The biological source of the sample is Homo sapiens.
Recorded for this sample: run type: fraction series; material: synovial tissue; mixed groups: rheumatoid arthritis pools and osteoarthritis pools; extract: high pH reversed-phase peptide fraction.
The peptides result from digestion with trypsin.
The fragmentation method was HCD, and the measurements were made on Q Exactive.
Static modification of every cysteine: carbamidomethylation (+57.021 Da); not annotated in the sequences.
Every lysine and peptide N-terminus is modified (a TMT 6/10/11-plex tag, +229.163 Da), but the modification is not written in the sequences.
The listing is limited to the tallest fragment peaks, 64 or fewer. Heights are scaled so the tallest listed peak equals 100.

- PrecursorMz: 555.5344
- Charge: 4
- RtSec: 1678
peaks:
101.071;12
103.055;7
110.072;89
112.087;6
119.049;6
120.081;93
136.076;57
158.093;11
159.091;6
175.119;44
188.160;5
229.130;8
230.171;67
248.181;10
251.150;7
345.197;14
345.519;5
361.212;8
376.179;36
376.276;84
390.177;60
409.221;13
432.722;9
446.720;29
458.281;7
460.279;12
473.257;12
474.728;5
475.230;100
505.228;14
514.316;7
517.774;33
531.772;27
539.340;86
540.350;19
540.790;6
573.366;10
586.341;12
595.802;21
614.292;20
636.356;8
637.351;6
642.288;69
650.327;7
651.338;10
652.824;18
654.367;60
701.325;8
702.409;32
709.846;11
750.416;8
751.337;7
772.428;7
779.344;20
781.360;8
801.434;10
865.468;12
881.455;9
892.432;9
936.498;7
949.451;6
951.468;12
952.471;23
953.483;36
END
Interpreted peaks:
376.276 → y_1 +K
539.340 → y_2 +Y
654.367 → y_3 +D
801.434 → y_4 +F
345.197 → b_1 +D
505.228 → b_2 +C
642.288 → b_3 +H
779.344 → b_4 +H
390.177 → b_4^2
892.432 → b_5 +L
446.720 → b_5^2
949.451 → b_6 +G
475.230 → b_6^2
531.772 → b_7^2 +I
595.802 → b_8^2 +Q
652.824 → b_9^2 +N
709.846 → b_10^2 +N
636.356 → y_3-H2O
701.325 → b_10-NH3^2
614.292 → a_3
251.150 → internal HL
101.071 → Imm-Q
110.072 → Imm-H
120.081 → Imm-F
136.076 → Imm-Y
230.171 → intact tag
ID: DCHHLGIQNNFDYK, 99%
Modified residues: only the fixed ones
Elemental formula: C92[13C]8H149N25[15N]2O28S
Precursor mass error: +4.0 ppm
Intensity explained: 68%
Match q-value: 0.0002
Source protein: Deoxynucleoside triphosphate triphosphohydrolase SAMHD1 (SAMHD1, Q9Y3Z3)
Residues: 319-332
Organism: Homo sapiens
Observed mass: 2218.108 Da
Stretches of unproven order: none
Likely co-fragmented peptide: MVIEYAR/2 at m/z 555.81, with y_1 175.119, y_3 409.221, b_2 460.279, b_3 573.366, b_4 702.409, y_6 750.416, b_5 865.468